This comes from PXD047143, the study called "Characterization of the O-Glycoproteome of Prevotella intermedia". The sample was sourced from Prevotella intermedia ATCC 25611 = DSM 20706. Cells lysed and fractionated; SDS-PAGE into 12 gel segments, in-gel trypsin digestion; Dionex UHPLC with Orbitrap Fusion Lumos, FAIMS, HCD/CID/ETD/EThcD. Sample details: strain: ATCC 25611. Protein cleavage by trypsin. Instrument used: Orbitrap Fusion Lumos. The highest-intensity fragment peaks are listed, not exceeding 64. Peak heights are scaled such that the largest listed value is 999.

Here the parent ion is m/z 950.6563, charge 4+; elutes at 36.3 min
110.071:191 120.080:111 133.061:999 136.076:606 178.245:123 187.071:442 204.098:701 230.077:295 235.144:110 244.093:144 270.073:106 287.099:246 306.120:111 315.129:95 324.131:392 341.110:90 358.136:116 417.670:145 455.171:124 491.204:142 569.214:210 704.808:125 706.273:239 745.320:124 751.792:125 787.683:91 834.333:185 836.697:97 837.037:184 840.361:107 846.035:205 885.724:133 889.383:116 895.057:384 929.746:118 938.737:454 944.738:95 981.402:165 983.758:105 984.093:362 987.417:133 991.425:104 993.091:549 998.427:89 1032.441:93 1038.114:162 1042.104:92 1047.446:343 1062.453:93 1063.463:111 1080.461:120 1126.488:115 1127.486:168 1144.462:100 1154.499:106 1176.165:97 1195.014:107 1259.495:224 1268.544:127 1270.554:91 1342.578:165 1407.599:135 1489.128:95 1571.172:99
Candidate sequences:
* GEHMNHQFYDNEQDKIHQHFFMYYVNDGAAN: 99%
Mods: none
Calculated monoisotopic mass: 3798.6005 Da
Mass error: -1.1 ppm
Explained intensity: 71%
Bond coverage: 21 of 30
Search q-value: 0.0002
Protein: Lipoprotein (D2S45_12470, A0A3R8G458)
Position in protein: 120-150
Species: Prevotella intermedia
Measured neutral mass: 3798.596 Da
Specificity: one end was not made by the enzyme
Residues the ladder does not order: G1-E2, N11-E12, Q13-H17, N26-A29
Fragment ions: 133.061 -> y1, 204.098 -> y2, 187.071 -> b2, 324.131 -> b3, 455.171 -> b4, 569.214 -> b5, 706.273 -> b6, 834.333 -> b7, 417.670 -> b7++, 981.402 -> b8, 491.204 -> b8++, 1144.462 -> b9, 1259.495 -> b10, 751.792 -> b12++, 1062.453 -> b17++, 1126.488 -> b18++, 1195.014 -> b19++, 1268.544 -> b20++, 846.035 -> b20+++, 895.057 -> b21+++, 1407.599 -> b22++, 938.737 -> b22+++, 1489.128 -> b23++, 993.091 -> b23+++, 1047.446 -> b24+++, 1080.461 -> b25+++, 315.129 -> y4-NH3, 306.120 -> b3-H2O, 230.077 -> internal DN, 244.093 -> internal NE, 287.099 -> internal NDG, 358.136 -> internal NDGA, 110.071 -> H immonium, 120.080 -> F immonium, 136.076 -> Y immonium